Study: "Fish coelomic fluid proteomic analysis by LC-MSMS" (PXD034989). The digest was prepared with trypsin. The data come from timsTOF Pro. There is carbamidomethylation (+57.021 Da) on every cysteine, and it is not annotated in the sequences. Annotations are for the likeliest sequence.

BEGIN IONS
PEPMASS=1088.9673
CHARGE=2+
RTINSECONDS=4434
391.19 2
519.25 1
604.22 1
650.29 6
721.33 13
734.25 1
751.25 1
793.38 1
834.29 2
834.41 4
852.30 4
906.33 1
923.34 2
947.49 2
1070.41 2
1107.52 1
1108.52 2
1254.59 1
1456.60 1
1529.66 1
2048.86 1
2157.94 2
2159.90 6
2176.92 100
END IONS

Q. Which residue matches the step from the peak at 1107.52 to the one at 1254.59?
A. Difference 147.07, in line with phenylalanine (F) (residue mass 147.07).

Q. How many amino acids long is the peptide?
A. 20 amino acid residues.

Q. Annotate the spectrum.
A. 391.19 [y3] | 519.25 [y4] | 650.29 [y5] | 721.33 [y6] | 834.41 [y7] | 947.49 [y8] | 1107.52 [y9] | 1254.59 [y10] | 2048.86 [y18] | 604.22 [b7] | 751.25 [b8] | 852.30 [b9] | 923.34 [b10] | 1456.60 [b14] | 834.29 [b9-H2O] | 2176.92 [precursor] | 1108.52 [y9+i]

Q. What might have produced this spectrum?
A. GADSDASM[Oxidation]TAFCLIAMQESR (firm, 99%)